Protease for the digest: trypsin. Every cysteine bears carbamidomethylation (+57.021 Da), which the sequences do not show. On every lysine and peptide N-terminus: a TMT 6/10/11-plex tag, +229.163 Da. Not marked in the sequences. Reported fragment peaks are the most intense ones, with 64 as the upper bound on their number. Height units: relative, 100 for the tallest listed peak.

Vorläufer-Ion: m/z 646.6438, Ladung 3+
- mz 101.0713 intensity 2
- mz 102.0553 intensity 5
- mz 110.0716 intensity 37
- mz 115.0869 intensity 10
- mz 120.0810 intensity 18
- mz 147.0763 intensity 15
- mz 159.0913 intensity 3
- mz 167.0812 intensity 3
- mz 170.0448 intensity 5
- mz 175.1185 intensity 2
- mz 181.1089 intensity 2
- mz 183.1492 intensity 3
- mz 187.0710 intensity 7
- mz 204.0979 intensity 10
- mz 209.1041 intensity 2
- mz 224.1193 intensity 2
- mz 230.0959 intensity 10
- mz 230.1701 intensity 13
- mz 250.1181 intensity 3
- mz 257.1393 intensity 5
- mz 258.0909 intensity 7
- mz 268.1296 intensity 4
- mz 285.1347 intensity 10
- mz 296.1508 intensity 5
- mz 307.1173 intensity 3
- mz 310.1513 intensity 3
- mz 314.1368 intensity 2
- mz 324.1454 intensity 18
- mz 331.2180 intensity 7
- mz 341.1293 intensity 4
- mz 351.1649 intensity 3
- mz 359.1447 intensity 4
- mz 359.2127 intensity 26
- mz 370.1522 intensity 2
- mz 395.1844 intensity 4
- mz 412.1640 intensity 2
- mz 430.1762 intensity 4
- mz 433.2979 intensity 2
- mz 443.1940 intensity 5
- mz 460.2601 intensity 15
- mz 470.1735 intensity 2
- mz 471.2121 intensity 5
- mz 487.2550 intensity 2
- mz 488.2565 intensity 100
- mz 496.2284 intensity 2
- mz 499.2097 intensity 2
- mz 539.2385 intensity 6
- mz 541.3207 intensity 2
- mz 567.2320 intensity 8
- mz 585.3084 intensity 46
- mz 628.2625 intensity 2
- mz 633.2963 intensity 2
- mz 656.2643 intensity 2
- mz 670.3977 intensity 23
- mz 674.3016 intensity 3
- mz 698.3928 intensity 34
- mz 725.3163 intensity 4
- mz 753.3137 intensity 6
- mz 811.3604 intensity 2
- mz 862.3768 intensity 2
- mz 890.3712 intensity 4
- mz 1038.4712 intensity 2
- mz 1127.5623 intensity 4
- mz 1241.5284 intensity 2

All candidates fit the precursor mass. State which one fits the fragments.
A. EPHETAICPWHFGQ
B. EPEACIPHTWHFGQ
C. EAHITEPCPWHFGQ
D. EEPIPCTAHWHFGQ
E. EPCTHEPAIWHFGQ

Option D.

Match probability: 99%
Interpreted peaks: {"488.2565": "b2", "585.3084": "b3", "110.0716": "imm(H)", "698.3928": "b4", "359.2127": "b1", "670.3977": "a4", "120.0810": "imm(F)", "324.1454": "int. HW", "460.2601": "a2", "147.0763": "y1", "230.1701": "cleaved tag", "204.0979": "y2", "285.1347": "int. HF", "230.0959": "int. PC-CO", "567.2320": "int. PCTAH", "258.0909": "int. PC", "187.0710": "y2-NH3", "331.2180": "a1", "753.3137": "int. PCTAHW", "471.2121": "int. WHF", "296.1508": "int. HW-CO", "257.1393": "int. HF-CO", "102.0553": "imm(E)", "1127.5623": "b8", "395.1844": "int. AHW", "430.1762": "int. PCTA", "674.3016": "y5", "310.1513": "int. TAH", "159.0913": "imm(W)", "351.1649": "y3", "496.2284": "int. TAHW", "209.1041": "int. AH", "101.0713": "imm(Q)", "181.1089": "int. AH-CO", "811.3604": "y6"}